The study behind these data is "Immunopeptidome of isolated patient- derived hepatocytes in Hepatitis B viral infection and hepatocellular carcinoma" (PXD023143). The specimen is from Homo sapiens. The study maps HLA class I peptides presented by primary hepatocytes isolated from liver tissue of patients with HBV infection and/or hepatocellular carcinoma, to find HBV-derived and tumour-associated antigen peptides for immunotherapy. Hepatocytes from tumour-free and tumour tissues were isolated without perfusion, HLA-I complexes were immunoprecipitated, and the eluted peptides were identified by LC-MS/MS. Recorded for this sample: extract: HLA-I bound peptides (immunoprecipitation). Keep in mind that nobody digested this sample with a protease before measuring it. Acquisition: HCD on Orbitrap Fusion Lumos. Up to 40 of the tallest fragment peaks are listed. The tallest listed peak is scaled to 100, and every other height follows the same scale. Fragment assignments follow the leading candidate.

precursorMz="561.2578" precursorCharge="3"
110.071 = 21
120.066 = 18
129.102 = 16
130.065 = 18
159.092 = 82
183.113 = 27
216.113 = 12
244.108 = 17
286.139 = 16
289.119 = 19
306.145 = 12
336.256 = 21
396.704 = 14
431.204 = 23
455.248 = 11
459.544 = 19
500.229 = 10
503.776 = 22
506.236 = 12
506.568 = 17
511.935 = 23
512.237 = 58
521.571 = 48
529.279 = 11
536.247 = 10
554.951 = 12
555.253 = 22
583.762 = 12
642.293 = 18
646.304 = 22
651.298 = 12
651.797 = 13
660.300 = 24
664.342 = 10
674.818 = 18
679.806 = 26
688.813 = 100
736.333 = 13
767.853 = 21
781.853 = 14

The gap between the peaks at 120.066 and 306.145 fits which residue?
The two peaks differ by 186.079; this matches tryptophan (W), residue mass 186.079.

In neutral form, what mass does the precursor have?
Subtract 1.00728 from the m/z and multiply the result by 3: 1680.752 Da.

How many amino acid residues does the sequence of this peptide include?
It has 15 residues.

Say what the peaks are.
110.071 [H immonium]; 120.066 [y1]; 159.092 [W immonium]; 183.113 [a2]; 216.113 [internal GW-CO]; 244.108 [internal GW]; 306.145 [y2]; 396.704 [b7 2+]; 500.229 [y4]; 536.247 [b5]; 555.253 [parent-H2O 3+]; 642.293 [y11 2+]; 651.298 [b12-H2O 2+]; 651.797 [b12-H2O 2+ M+1]; 660.300 [b12 2+]; 664.342 [b6]; 679.806 [b13-H2O 2+]; 688.813 [b13 2+]; 736.333 [y13 2+]; 781.853 [b14 2+]

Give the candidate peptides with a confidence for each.
* [-17.0265]-QVSTHKQSESSHGWT (99%)